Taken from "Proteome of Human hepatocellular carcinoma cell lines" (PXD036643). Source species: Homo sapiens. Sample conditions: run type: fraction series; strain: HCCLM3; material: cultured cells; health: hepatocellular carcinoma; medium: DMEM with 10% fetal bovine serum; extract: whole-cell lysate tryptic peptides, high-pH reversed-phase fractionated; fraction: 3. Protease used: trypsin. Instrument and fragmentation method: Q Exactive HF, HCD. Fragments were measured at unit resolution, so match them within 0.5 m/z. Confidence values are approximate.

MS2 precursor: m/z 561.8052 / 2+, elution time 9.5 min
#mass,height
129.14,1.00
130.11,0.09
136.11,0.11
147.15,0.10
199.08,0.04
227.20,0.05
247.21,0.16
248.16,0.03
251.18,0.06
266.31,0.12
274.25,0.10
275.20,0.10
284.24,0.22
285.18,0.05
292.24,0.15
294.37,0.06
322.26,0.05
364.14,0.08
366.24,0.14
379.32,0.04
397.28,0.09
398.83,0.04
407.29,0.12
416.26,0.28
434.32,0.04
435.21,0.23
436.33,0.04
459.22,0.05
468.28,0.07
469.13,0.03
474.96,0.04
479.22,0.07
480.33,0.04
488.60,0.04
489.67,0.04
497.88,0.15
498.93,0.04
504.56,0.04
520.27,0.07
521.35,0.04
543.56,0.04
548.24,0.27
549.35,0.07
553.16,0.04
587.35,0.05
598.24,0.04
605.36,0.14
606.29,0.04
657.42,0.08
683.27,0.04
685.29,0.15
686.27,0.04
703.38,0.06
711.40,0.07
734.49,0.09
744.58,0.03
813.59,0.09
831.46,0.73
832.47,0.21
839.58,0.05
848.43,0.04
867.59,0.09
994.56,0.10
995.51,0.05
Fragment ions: [(147.15, "y1"), (284.24, "y2"), (397.28, "y3"), (468.28, "y4"), (605.36, "y5"), (734.49, "y6"), (831.46, "y7"), (416.26, "y7^2"), (994.56, "y8"), (497.88, "y8^2"), (292.24, "b2"), (839.58, "b7"), (129.14, "y1-H2O"), (379.32, "y3-H2O"), (587.35, "y5-H2O"), (407.29, "y7-H2O^2"), (274.25, "b2-H2O"), (136.11, "imm. Y"), (606.29, "y5+i"), (832.47, "y7+i"), (995.51, "y8+i")]
Top candidate: KYPEHAIHK
Estimated probability: 99%
Alternatives: none
PTMs: none; Monoisotopic mass: 1121.5982 Da; Intensity explained: 56%; Protein match: DNA replication licensing factor MCM5 (MCM5, P33992); Organism: Homo sapiens; Measured neutral mass: 1121.596 Da; Cleavage: one end was not made by the enzyme; Stretches of unproven order: none